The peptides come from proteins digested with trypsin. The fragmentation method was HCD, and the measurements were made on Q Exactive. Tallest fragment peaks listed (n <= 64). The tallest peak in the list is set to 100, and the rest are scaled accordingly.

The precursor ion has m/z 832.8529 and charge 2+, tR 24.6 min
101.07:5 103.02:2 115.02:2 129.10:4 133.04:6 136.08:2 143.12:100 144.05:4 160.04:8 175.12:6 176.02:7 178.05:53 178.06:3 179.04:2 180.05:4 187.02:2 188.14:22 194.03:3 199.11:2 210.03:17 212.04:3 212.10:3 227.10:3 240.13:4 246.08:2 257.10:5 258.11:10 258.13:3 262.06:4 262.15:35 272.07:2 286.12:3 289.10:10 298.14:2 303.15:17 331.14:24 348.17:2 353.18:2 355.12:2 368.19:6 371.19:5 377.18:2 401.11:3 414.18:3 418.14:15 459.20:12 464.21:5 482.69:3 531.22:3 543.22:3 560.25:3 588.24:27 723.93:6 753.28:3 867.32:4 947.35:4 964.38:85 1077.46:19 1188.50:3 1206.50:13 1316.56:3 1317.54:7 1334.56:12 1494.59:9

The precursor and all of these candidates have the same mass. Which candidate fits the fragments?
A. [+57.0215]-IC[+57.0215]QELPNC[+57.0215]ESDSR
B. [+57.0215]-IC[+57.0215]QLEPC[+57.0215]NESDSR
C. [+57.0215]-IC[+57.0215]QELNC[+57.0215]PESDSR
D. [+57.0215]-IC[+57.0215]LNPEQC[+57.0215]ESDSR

A.

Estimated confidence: 85%
Explained peaks: {"101.07": "Q immonium", "133.04": "C(cam) immonium", "143.12": "a1", "175.12": "y1", "212.10": "int PN", "258.11": "int QE", "262.15": "y2", "289.10": "int C[+57.0215]Q", "303.15": "a2", "331.14": "b2", "353.18": "int QEL-H2O", "371.19": "int QEL", "377.18": "y3", "418.14": "int C[+57.0215]QE", "459.20": "b3", "464.21": "y4", "482.69": "y8(2+)", "531.22": "int C[+57.0215]QEL", "560.25": "a4", "588.24": "b4", "753.28": "y6", "867.32": "y7", "947.35": "y8-NH3", "964.38": "y8", "1077.46": "y9", "1188.50": "y10-H2O", "1206.50": "y10", "1316.56": "y11-H2O", "1317.54": "y11-NH3", "1334.56": "y11", "1494.59": "y12"}